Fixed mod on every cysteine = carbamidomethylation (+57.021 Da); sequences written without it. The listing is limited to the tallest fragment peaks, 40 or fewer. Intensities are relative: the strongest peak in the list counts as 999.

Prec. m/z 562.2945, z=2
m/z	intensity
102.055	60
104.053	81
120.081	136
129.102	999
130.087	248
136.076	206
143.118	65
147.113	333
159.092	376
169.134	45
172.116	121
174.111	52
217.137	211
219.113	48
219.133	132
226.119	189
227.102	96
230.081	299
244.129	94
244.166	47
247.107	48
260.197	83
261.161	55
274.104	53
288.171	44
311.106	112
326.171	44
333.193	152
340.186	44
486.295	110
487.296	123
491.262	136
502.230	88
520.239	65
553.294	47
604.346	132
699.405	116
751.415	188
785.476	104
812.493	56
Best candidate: [Carbamyl]-SNKFLGTWK, 0.90
Formula: C52H78N14O14; Precursor mass error: -6.9 ppm; Explained intensity: 49%; Measured neutral mass: 1122.574 Da; Order taken from the database: S1-K3, G6-T7
Fragment ions: F immonium = 120.08; y1-H2O = 129.10; y1-NH3 = 130.09; y1 = 147.11; W immonium = 159.09; y2 = 333.19; y4 = 491.26; prec-H2O++ = 553.29; y5 = 604.35; y6 = 751.42

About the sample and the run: The sample comes from Homo sapiens. Recorded for this sample: run type: fraction series; material: post-mortem brain tissue; clinical group: dementia; fraction: ERLIC fraction 04. Enzyme used for proteolysis: trypsin. Ions fragmented via HCD.